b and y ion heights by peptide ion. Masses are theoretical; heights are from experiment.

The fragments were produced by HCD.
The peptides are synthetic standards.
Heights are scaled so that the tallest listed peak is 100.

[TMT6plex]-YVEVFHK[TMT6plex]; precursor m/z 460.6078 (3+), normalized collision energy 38
m/z:257.1710 height:68 label:y2++
m/z:330.7052 height:10 label:y3++
m/z:376.2757 height:75 label:y1
m/z:393.2336 height:23 label:b1
m/z:492.3019 height:32 label:b2
m/z:494.2949 height:2 label:y6++
m/z:502.7738 height:1 label:b6++
m/z:513.3347 height:49 label:y2
m/z:621.3445 height:100 label:b3
m/z:660.4031 height:14 label:y3
m/z:720.4130 height:41 label:b4
m/z:759.4715 height:2 label:y4
m/z:867.4814 height:9 label:b5

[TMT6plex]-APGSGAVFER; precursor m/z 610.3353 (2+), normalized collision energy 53
m/z:175.1190 height:100 label:y1
m/z:301.2073 height:84 label:b1
m/z:304.1616 height:11 label:y2
m/z:398.2601 height:2 label:b2
m/z:451.2299 height:17 label:y3
m/z:455.2816 height:6 label:b3
m/z:542.3136 height:11 label:b4
m/z:550.2984 height:3 label:y4
m/z:599.3350 height:43 label:b5
m/z:621.3355 height:2 label:y5
m/z:670.3721 height:24 label:b6
m/z:678.3569 height:3 label:y6
m/z:765.3890 height:2 label:y7
m/z:769.4406 height:2 label:b7
m/z:822.4105 height:5 label:y8
m/z:919.4632 height:6 label:y9

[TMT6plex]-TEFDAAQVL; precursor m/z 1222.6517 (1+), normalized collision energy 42
m/z:132.1019 height:1 label:y1
m/z:331.2179 height:31 label:b1
m/z:460.2605 height:44 label:b2
m/z:607.3289 height:12 label:b3
m/z:722.3558 height:100 label:b4
m/z:793.3929 height:20 label:b5
m/z:864.4301 height:8 label:b6
m/z:992.4886 height:2 label:b7